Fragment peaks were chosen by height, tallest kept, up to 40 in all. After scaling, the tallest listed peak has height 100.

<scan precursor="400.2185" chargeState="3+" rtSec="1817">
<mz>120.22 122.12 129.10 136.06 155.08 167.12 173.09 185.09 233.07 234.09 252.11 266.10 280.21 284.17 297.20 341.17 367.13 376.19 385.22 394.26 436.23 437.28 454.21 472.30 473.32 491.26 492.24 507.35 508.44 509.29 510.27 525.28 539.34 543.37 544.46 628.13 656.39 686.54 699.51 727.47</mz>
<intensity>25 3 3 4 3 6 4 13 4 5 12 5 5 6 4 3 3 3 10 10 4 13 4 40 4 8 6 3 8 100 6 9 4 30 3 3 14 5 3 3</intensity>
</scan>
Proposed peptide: R[Label:13C(6)15N(4)]LNDFASTVR[Label:13C(6)15N(4)]
Est. probability: 99%
Runners-up: none in contention
Chemical formula: C38[13C]12H83N9[15N]8O16 | Theoretical neutral mass: 1197.6369 Da | Matched intensity: 76% | Bond coverage: 8 of 9 | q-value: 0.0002 | Protein: Cytochrome c oxidase subunit 5A, mitochondrial (COX5A, P20674) | Protein positions: 98-107 | Measured neutral mass: 1197.634 Da | Order not fixed by the main ion series: R1-L2
Ions assigned:
mz,ion
120.22,immonium F
167.12,y_1-H2O
185.09,y_1
252.11,a_2
280.21,b_2
284.17,y_2
385.22,y_3
394.26,b_3
472.30,y_4
473.32,y_4 isotope
491.26,b_4-H2O
509.29,b_4
510.27,b_4 isotope
525.28,y_5-H2O
543.37,y_5
544.46,y_5 isotope
656.39,b_5
727.47,b_6

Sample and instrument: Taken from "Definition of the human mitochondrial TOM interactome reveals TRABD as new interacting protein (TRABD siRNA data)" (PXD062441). Taxon: Homo sapiens. Sample conditions: strain: HEK293 Flp-In T-REx; material: whole cell lysate; medium: SILAC DMEM high glucose with 10% dialyzed FBS; time: 72 h after siRNA transfection; silac mix: TRABD siRNA versus non-targeting siRNA. Digested with trypsin. Instrument: Orbitrap Ascend, HCD. MS2 resolution: low (0.5 m/z tolerance).